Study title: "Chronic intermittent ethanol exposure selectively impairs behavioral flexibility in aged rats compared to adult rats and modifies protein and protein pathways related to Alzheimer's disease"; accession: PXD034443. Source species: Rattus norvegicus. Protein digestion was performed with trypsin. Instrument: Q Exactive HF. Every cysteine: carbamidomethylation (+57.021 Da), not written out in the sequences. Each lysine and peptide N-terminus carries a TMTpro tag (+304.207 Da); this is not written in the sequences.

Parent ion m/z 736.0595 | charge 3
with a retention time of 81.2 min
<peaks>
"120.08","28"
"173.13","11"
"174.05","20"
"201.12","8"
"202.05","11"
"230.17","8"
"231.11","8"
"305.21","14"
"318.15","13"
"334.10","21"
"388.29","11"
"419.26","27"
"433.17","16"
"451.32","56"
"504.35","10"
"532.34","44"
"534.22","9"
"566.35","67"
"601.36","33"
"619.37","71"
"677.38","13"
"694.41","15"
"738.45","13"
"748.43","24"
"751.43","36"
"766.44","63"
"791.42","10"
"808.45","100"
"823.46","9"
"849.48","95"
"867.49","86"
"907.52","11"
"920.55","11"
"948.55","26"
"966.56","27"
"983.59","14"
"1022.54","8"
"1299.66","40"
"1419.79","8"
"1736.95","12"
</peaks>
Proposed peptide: NISFTVW(+31.99)DVGGQDK
Estimated probability: 0.90
Modified residues: dioxidation on W7; Formula: C86[13C]14H154N20[15N]4O31; Calculated mass: 2205.1563 Da; Error: +0.2 ppm; Intensity explained: 90%; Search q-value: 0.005; Residues whose order the peaks leave open: none
Interpreted peaks:
<peaks>
"120.08","28" = imm(F)
"173.13","11" = internal-IS-CO
"174.05","20" = ?
"201.12","8" = internal-IS
"202.05","11" = ?
"230.17","8" = ?
"231.11","8" = ?
"305.21","14" = whole tag
"318.15","13" = internal-VW(+31.99)
"334.10","21" = internal-W(+31.99)D
"388.29","11" = ?
"419.26","27" = b1
"433.17","16" = internal-VW(+31.99)D
"451.32","56" = y1
"504.35","10" = a2
"532.34","44" = b2
"534.22","9" = internal-TVW(+31.99)D
"566.35","67" = y2
"601.36","33" = b3-H2O
"619.37","71" = b3
"677.38","13" = y3-NH3
"694.41","15" = y3
"738.45","13" = a4
"748.43","24" = b4-H2O
"751.43","36" = y4
"766.44","63" = b4
"791.42","10" = y5-NH3
"808.45","100" = y5
"823.46","9" = ?
"849.48","95" = b5-H2O
"867.49","86" = b5
"907.52","11" = y6
"920.55","11" = ?
"948.55","26" = b6-H2O
"966.56","27" = b6
"983.59","14" = ?
"1022.54","8" = y7
"1299.66","40" = b8
"1419.79","8" = ?
"1736.95","12" = ?
</peaks>